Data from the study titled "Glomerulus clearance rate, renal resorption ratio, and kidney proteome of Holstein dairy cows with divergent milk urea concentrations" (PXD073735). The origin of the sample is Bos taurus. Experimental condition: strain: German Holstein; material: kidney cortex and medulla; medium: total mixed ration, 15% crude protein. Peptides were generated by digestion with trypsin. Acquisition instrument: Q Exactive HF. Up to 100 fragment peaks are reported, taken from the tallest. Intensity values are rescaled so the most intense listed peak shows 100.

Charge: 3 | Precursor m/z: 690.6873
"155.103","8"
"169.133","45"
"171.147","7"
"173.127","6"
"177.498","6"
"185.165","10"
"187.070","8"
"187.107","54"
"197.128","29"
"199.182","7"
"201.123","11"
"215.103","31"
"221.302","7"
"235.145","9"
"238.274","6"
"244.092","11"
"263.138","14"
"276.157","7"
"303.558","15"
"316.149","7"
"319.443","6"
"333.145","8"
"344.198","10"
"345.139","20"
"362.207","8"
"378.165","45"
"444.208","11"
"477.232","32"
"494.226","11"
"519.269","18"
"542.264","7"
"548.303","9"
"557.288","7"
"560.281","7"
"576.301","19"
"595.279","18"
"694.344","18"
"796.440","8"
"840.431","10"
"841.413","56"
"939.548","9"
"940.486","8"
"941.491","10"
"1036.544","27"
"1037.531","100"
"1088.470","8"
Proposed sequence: DVYVVTDQIPVFVTMSQ[+0.9840]K (95%)
Modifications: deamidation on Q17
Molecular formula: C94H148N20O30S
Calculated monoisotopic mass: 2069.0391 Da
Backbone bonds with an ion: 11 of 17
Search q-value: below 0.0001
Species: Bos taurus
Measured neutral mass: 2069.040 Da
Order not fixed by the main ion series: D1-V2, T6-I9, M15-S16, Q17-K18
Assignments:
| m/z | ion |
|---|---|
| 1037.531 | y9 |
| 841.413 | y7 |
| 187.107 | a2 |
| 378.165 | b3 |
| 169.133 | internal PV-CO |
| 477.232 | b4 |
| 215.103 | b2 |
| 197.128 | internal PV |
| 345.139 | internal TDQ |
| 576.301 | b5 |
| 595.279 | y5 |
| 519.269 | y9²⁺ |
| 694.344 | y6 |
| 263.138 | internal VY |
| 244.092 | internal DQ |
| 444.208 | internal VTDQ |
| 201.123 | internal VT |
| 494.226 | y4 |
| 344.198 | internal PVF |
| 235.145 | internal VY-CO |
| 362.207 | internal VYV |
| 940.486 | y8 |
| 276.157 | y2 |
| 316.149 | internal VTD |
| 173.127 | internal VT-CO |